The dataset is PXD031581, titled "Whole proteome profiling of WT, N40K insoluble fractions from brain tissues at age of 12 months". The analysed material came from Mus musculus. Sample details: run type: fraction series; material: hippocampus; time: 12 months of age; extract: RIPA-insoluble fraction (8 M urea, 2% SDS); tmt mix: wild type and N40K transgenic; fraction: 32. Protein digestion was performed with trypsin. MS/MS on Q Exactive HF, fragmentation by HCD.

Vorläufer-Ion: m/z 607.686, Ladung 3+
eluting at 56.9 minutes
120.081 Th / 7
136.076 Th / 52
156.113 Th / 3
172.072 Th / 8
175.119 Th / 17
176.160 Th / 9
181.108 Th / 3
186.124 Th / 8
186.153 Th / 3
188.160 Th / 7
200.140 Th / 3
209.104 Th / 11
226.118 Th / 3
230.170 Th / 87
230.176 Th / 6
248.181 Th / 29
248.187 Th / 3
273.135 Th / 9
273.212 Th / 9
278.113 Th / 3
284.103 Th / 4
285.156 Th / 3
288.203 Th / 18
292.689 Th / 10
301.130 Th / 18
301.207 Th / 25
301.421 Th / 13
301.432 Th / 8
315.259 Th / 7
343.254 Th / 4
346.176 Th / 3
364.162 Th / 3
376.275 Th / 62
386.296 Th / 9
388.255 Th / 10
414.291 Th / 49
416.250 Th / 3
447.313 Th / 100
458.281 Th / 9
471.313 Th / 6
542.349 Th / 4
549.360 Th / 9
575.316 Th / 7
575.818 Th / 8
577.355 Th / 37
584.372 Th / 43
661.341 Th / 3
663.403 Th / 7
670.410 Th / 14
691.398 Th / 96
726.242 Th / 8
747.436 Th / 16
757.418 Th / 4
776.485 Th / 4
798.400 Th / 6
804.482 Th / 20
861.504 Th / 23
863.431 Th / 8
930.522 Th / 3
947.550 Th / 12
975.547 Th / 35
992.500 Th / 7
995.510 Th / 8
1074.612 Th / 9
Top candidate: (tmt)-ALYNLGNVYHAK(tmt), 50%; alternatively (tmt)-ALYNIGNVYHAK(tmt), 50%
The I/L forms fit the peaks equally well.
Observed mass: 1820.036 Da
Matched peaks, assuming the first: [(136.076, "immonium Y"), (172.072, "internal GN"), (181.108, "internal HA-CO"), (209.104, "internal HA"), (230.170, "intact tag"), (273.135, "internal YH-CO"), (273.212, "a1"), (278.113, "internal YN"), (285.156, "internal NLG"), (292.689, "y3++"), (301.130, "internal YH"), (301.207, "b1"), (376.275, "y1"), (386.296, "a2"), (414.291, "b2"), (447.313, "y2"), (549.360, "a3"), (577.355, "b3"), (584.372, "y3"), (663.403, "a4"), (691.398, "b4"), (747.436, "y4"), (776.485, "a5"), (804.482, "b5"), (861.504, "b6"), (947.550, "a7"), (975.547, "b7"), (1074.612, "b8")]